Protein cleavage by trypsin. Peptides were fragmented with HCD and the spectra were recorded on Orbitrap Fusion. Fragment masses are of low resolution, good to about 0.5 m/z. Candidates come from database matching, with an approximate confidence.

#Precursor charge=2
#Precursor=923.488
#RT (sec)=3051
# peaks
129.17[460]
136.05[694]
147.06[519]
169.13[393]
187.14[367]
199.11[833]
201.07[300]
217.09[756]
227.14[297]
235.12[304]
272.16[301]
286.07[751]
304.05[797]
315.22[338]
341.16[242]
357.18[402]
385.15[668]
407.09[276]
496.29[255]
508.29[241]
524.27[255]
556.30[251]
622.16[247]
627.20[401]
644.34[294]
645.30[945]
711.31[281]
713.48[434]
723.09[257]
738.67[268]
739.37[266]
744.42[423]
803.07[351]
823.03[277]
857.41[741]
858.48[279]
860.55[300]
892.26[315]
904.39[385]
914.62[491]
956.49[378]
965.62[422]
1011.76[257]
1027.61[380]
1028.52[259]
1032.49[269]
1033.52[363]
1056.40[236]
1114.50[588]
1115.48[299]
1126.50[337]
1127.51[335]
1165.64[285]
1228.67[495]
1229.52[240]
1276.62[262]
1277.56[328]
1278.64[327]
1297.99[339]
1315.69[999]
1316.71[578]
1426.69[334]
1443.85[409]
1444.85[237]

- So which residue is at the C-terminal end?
  The residue is lysine (K).

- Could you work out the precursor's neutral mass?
  Evaluating 2 × (m/z − 1.00728) gives 1844.961 Da.

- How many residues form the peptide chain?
  Number of residues: 17.

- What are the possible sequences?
  SESVQSNSAVLVHFTLK - 0.99

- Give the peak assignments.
  m/z 147.06: y1
m/z 199.11: b2-H2O
m/z 217.09: b2
m/z 286.07: b3-H2O
m/z 304.05: b3
m/z 385.15: b4-H2O
m/z 508.29: y4
m/z 645.30: y5
m/z 744.42: y6
m/z 857.41: y7
m/z 858.48: y7 isotope
m/z 914.62: p-H2O^2
m/z 956.49: y8
m/z 1027.61: y9
m/z 1028.52: y9 isotope
m/z 1114.50: y10
m/z 1115.48: y10 isotope
m/z 1228.67: y11
m/z 1229.52: y11 isotope
m/z 1315.69: y12
m/z 1316.71: y12 isotope
m/z 1443.85: y13
m/z 1444.85: y13 isotope